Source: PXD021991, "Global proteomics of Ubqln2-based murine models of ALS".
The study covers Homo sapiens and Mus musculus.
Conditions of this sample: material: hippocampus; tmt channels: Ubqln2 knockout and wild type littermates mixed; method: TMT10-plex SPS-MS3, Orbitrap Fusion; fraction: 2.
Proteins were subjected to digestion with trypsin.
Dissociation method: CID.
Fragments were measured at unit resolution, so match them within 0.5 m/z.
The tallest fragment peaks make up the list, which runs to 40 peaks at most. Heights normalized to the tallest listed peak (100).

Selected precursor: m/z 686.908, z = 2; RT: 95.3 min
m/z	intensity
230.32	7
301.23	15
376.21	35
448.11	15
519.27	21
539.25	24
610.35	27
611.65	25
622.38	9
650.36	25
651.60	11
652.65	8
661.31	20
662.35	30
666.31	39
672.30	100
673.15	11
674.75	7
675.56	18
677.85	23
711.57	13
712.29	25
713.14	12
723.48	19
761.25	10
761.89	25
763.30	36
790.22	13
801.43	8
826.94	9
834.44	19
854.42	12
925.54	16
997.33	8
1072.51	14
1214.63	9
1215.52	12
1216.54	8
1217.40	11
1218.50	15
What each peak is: 301.23 -> b1 | 376.21 -> y1 | 448.11 -> b2 | 519.27 -> b3 | 539.25 -> y2 | 610.35 -> y3 | 650.36 -> b4 | 677.85 -> parent-18(2+) | 723.48 -> y4 | 763.30 -> b5 | 834.44 -> b6 | 854.42 -> y5 | 925.54 -> y6 | 1072.51 -> y7
Match: (+229.16)-AFAMIAYK(+229.16), 99%
Chemical formula: C60[13C]8H107N11[15N]2O14S
Share of listed intensity explained: 39%
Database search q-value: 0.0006
Measured neutral mass: 1371.801 Da
Residues whose order the peaks leave open: none